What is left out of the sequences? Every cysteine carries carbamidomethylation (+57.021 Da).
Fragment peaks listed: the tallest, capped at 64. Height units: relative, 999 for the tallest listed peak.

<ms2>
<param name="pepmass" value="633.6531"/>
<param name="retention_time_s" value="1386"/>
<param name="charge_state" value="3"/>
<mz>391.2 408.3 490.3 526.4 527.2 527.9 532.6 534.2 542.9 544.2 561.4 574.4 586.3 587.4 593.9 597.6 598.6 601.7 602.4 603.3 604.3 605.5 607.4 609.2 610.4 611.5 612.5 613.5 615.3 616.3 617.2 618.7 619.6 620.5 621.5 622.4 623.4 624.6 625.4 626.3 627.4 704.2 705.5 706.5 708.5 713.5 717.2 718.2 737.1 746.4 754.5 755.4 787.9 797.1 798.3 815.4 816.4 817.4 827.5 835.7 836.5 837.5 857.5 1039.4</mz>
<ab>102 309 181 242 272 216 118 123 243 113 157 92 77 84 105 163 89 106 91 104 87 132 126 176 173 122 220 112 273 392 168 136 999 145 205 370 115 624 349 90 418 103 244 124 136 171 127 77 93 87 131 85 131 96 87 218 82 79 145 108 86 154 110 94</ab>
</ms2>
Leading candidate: DINKLEEQNPDIVSER
Confidence in the match: 99%
Error: -0.3 ppm
Share of listed intensity explained: 16%
Bonds covered: 5 of 15
Source protein: Tyrosine-protein kinase (JAK1, A0A3Q2HL76)
Observed mass: 1897.937 Da
Matched peaks: y3 at 391.2, y7^2 at 408.3, y4 at 490.3, b9^2 at 542.9, y5-NH3 at 586.3, y10^2 at 593.9, y5 at 603.3, b12^2 at 705.5, b6 at 713.5, y7 at 815.4, y7 13C at 816.4

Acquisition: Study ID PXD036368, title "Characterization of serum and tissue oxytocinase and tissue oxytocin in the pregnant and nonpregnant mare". Sample origin: Equus caballus. The study characterizes oxytocinase (LNPEP) and oxytocin (OXT) in mares across reproductive states and tissues. For LC-MS/MS, SDS-PAGE gel bands at the expected molecular weights of LNPEP (about 115-150 kDa) and OXT (about 10-17 kDa) were excised from equine tissue extracts to confirm protein identity. Proteins were subjected to digestion with trypsin. Measurements were performed with Orbitrap Fusion as the instrument. MS2 resolution: low (0.5 m/z tolerance).